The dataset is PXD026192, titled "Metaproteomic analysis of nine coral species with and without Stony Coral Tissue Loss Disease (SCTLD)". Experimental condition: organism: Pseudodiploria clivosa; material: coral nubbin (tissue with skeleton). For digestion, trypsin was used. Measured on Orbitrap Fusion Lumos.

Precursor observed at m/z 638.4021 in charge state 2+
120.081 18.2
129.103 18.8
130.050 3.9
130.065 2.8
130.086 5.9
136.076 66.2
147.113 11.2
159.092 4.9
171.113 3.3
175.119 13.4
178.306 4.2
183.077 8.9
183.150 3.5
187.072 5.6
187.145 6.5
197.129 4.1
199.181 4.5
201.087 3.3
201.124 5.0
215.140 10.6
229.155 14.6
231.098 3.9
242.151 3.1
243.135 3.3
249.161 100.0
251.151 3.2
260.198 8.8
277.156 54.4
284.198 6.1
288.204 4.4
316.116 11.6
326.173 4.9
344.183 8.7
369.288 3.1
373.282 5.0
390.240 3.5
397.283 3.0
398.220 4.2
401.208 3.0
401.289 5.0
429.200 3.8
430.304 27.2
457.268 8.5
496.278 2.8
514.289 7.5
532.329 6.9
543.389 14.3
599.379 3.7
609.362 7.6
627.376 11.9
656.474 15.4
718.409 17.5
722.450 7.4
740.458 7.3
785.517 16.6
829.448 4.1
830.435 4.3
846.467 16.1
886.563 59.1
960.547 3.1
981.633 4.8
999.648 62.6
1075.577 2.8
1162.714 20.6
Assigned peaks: 129.103 [y1-H2O] | 130.086 [y1-NH3] | 136.076 [immonium Y] | 147.113 [y1] | 171.113 [IG internal] | 187.145 [LT-CO internal] | 197.129 [LT-H2O internal] | 215.140 [LT internal] | 231.098 [TE internal] | 243.135 [EL internal] | 249.161 [a2] | 260.198 [y2] | 277.156 [b2] | 284.198 [LIG internal] | 326.173 [LTE-H2O internal] | 344.183 [LTE internal] | 373.282 [y3] | 390.240 [b3] | 397.283 [LIGL internal] | 430.304 [y4] | 457.268 [LTEL internal] | 543.389 [y5] | 656.474 [y6] | 785.517 [y7] | 886.563 [y8] | 981.633 [y9-H2O] | 999.648 [y9] | 1162.714 [y10]
Candidates:
  IYLTELIGLLK (prob. 0.99)
Mods: none; Formula: C62H106N12O16; Calculated mass: 1274.7850 Da; Share of listed intensity explained: 70%; Bond coverage: 10 of 10; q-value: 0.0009; Measured neutral mass: 1274.790 Da; Residues whose order the peaks leave open: none